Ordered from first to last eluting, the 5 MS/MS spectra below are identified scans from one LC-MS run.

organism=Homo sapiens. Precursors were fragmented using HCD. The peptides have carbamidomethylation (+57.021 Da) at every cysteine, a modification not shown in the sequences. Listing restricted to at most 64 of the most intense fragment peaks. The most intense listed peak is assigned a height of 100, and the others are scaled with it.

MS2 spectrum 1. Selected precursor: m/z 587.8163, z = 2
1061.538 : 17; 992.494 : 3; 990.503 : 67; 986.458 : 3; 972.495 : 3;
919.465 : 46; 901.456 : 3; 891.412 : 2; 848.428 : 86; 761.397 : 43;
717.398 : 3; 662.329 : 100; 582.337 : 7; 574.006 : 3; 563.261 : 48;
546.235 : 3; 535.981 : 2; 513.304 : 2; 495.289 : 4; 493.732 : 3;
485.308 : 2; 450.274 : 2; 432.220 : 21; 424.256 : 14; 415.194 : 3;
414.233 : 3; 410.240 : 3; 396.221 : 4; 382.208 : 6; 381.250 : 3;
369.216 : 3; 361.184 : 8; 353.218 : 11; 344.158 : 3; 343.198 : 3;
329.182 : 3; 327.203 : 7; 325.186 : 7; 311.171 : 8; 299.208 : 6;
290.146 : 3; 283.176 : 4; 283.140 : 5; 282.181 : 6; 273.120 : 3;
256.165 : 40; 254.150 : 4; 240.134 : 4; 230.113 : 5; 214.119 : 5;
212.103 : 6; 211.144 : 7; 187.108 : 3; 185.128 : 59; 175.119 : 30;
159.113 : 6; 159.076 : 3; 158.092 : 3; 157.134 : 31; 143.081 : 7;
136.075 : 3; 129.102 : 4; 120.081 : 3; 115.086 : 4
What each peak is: {"175.119": "y1", "290.146": "y2", "361.184": "y3", "432.220": "y4", "563.261": "y5", "662.329": "y6", "761.397": "y7", "848.428": "y8", "919.465": "y9", "990.503": "y10", "1061.538": "y11", "185.128": "b2", "256.165": "b3", "327.203": "b4", "414.233": "b5", "513.304": "b6", "158.092": "y1-NH3", "273.120": "y2-NH3", "344.158": "y3-NH3", "415.194": "y4-NH3", "546.235": "y5-NH3", "901.456": "y9-H2O", "972.495": "y10-H2O", "396.221": "b5-H2O", "495.289": "b6-H2O", "157.134": "a2", "299.208": "a4", "485.308": "a6", "115.086": "AA-CO internal", "143.081": "AA internal", "159.076": "AS internal", "159.113": "SV-CO internal", "187.108": "SV internal", "212.103": "AAS-H2O internal", "214.119": "AAA internal", "230.113": "AAS internal", "329.182": "AASV internal"}
Top hit: LAAASVVMAADR 0.99
Calculated monoisotopic mass: 1173.6176 Da
Explained intensity: 85%
Precursor neutral mass: 1173.618 Da
Stretches of unproven order: none

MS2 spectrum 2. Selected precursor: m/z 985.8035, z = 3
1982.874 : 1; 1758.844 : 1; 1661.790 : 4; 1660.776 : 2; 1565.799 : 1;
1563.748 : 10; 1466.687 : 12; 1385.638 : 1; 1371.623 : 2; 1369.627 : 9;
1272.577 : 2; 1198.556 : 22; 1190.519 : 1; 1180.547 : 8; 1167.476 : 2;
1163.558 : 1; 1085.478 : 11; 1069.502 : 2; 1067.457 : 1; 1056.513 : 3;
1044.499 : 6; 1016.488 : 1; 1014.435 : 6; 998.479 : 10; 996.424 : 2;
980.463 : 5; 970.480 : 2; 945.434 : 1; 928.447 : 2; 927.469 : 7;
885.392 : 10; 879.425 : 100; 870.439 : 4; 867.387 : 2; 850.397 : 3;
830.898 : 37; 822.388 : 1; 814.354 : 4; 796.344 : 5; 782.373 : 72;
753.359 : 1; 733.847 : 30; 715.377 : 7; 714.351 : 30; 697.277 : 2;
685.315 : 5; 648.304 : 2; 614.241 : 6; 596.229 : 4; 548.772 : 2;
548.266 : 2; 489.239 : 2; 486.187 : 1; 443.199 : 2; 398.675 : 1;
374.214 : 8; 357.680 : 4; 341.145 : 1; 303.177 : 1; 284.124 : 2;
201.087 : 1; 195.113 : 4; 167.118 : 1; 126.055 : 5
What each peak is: {"303.177": "y3", "374.214": "y4", "489.239": "y5", "714.351": "y7", "357.680": "y7(2+)", "870.439": "y9", "927.469": "y10", "1056.513": "y11", "1272.577": "y13", "1369.627": "y14", "685.315": "y14(2+)", "1466.687": "y15", "733.847": "y15(2+)", "1563.748": "y16", "782.373": "y16(2+)", "1660.776": "y17", "830.898": "y17(2+)", "879.425": "y18(2+)", "201.087": "b2", "1014.435": "b11", "1085.478": "b12", "1198.556": "b13", "822.388": "y17-NH3(2+)", "996.424": "b11-H2O", "1067.457": "b12-H2O", "1180.547": "b13-H2O", "167.118": "PP-CO internal", "195.113": "PP internal", "284.124": "EPG internal", "341.145": "PQD internal"}
Top hit: AEPGEGGSETVALPPPPPSEEGGVPQDAAGR 0.99
Calculated monoisotopic mass: 2954.3894 Da
Explained intensity: 79%
Precursor neutral mass: 2954.389 Da
Stretches of unproven order: A1-E2, P3-V11, S19-E20, G23-V24, P25-Q26, A29-R31

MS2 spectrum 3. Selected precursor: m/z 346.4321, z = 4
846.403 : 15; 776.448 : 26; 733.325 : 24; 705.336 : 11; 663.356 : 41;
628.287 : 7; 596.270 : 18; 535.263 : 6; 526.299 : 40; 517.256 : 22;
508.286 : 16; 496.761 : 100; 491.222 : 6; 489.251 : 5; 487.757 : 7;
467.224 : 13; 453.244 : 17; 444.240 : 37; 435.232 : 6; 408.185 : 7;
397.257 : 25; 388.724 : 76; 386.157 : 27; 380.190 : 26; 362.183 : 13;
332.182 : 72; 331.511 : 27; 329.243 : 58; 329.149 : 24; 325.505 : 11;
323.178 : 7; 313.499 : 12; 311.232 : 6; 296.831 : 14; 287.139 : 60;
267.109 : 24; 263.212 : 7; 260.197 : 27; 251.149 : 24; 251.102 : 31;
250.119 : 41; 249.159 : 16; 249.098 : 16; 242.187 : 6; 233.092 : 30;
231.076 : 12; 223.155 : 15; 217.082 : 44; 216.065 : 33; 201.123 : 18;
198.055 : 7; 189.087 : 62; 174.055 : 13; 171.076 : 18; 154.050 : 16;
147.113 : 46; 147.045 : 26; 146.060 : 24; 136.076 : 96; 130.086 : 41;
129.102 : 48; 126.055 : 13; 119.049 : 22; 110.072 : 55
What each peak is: {"147.113": "y1", "260.197": "y2", "397.257": "y3", "526.299": "y4", "663.356": "y5", "332.182": "y5(2+)", "776.448": "y6", "388.724": "y6(2+)", "453.244": "y7(2+)", "496.761": "y8(2+)", "331.511": "y8(3+)", "129.102": "y1-H2O", "130.086": "y1-NH3", "242.187": "y2-H2O", "508.286": "y4-H2O", "323.178": "y5-H2O(2+)", "444.240": "y7-H2O(2+)", "487.757": "y8-H2O(2+)", "250.119": "a2", "189.087": "SE-CO internal", "201.123": "LS internal", "217.082": "SE internal", "223.155": "LH-CO internal", "249.098": "HE-H2O internal", "251.149": "LH internal", "267.109": "HE internal", "362.183": "ELH-H2O internal", "380.190": "ELH internal", "467.224": "SELH internal", "110.072": "immonium H", "136.076": "immonium Y"}
Top hit: NYLSELHEHLK 0.99
Calculated monoisotopic mass: 1381.6990 Da
Explained intensity: 65%
Precursor neutral mass: 1381.699 Da
Stretches of unproven order: N1-L3

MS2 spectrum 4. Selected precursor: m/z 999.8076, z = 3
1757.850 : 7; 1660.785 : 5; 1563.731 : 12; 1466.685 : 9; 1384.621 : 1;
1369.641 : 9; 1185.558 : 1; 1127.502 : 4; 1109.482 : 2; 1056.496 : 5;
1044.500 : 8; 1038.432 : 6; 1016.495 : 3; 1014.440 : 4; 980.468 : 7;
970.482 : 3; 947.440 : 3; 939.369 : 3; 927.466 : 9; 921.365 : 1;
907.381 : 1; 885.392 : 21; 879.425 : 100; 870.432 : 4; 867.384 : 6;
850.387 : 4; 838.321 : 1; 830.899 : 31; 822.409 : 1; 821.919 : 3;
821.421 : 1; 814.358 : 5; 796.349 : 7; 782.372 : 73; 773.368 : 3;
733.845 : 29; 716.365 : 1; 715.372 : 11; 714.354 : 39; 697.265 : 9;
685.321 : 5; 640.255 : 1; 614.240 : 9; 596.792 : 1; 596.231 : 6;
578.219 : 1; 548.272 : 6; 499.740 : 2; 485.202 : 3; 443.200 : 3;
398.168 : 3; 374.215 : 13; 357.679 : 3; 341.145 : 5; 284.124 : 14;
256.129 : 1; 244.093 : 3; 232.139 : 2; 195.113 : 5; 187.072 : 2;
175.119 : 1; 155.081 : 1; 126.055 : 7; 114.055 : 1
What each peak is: {"175.119": "y1", "232.139": "y2", "374.215": "y4", "714.354": "y7", "357.679": "y7(2+)", "870.432": "y9", "927.466": "y10", "1056.496": "y11", "1185.558": "y12", "1369.641": "y14", "685.321": "y14(2+)", "1466.685": "y15", "733.845": "y15(2+)", "1563.731": "y16", "782.372": "y16(2+)", "1660.785": "y17", "830.899": "y17(2+)", "1757.850": "y18", "879.425": "y18(2+)", "114.055": "b1", "640.255": "b7", "1127.502": "b12", "773.368": "y16-H2O(2+)", "838.321": "b9-H2O", "939.369": "b10-H2O", "1038.432": "b11-H2O", "1109.482": "b12-H2O", "155.081": "PG internal", "187.072": "GE internal", "195.113": "PP internal", "244.093": "QD internal", "284.124": "EPG internal", "341.145": "PQD internal", "398.168": "PGEGG internal", "485.202": "PGEGGS internal"}
Top hit: (+42.01)-AEPGEGGSETVALPPPPPSEEGGVPQDAAGR 0.99
Calculated monoisotopic mass: 2996.3999 Da
Explained intensity: 75%
Precursor neutral mass: 2996.401 Da
Stretches of unproven order: E2-G7, S8-A12, P18-S19, G23-V24, P25-D27

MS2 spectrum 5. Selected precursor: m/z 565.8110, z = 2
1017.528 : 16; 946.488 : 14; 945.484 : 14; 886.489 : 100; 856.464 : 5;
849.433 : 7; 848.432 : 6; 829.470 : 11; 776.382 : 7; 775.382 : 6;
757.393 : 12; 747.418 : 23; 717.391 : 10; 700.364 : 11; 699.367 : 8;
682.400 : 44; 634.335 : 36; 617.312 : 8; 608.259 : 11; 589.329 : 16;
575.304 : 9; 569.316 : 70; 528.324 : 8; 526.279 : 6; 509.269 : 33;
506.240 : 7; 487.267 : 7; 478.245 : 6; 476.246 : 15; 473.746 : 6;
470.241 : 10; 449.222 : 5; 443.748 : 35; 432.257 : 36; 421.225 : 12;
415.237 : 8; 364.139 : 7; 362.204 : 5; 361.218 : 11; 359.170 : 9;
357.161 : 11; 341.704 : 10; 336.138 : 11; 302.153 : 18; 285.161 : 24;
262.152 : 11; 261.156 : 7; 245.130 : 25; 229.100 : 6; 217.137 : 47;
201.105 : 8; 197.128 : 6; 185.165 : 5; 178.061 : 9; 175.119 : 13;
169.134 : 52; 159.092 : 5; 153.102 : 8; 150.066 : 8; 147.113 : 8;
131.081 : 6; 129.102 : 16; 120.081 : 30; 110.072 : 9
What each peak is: {"175.119": "y1", "262.152": "y2", "361.218": "y3", "432.257": "y4", "569.316": "y5", "285.161": "y5(2+)", "682.400": "y6", "341.704": "y6(2+)", "829.470": "y7", "415.237": "y7(2+)", "886.489": "y8", "443.748": "y8(2+)", "1017.528": "y9", "509.269": "y9(2+)", "245.130": "b2", "302.153": "b3", "449.222": "b4", "699.367": "b6", "217.137": "a2", "421.225": "a4", "336.138": "MGF internal", "110.072": "immonium H", "120.081": "immonium F"}
Top hit: LMGFLHAVSR 0.99
Calculated monoisotopic mass: 1129.6066 Da
Explained intensity: 58%
Precursor neutral mass: 1129.607 Da
Stretches of unproven order: none